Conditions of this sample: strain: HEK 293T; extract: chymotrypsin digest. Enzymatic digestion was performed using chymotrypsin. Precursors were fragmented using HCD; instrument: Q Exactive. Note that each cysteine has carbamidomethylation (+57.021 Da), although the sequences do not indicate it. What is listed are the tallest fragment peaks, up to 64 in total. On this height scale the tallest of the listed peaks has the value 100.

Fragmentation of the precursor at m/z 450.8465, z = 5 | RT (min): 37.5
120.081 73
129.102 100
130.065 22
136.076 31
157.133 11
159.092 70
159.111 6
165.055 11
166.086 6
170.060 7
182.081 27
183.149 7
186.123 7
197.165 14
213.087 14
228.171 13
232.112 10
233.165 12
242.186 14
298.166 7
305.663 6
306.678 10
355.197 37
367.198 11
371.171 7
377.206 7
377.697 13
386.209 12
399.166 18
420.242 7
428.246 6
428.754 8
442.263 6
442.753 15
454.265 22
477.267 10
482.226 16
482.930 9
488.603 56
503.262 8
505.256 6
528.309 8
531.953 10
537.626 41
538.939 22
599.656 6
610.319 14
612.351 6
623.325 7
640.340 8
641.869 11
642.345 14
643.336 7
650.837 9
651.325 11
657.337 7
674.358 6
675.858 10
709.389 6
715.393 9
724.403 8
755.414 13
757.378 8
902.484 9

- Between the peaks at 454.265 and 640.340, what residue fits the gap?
  The step is 186.075; tryptophan (W) has residue mass 186.079 and matches it.

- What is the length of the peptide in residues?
  18 residues long.

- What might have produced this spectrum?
  1) KIPDWFLNRQKDVKDGKY - 0.99

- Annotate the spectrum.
  182.08 -> y1, 367.20 -> y3, 482.23 -> y4, 610.32 -> y5, 305.66 -> y5++, 709.39 -> y6, 355.20 -> y6++, 675.86 -> y11++, 488.60 -> y12+++, 537.63 -> y13+++, 599.66 -> y14+++, 242.19 -> b2, 454.27 -> b4, 640.34 -> b5, 612.35 -> a5, 186.12 -> int GK, 213.09 -> int PD, 228.17 -> int VK, 399.17 -> int PDW, 120.08 -> imm(F), 136.08 -> imm(Y), 159.09 -> imm(W)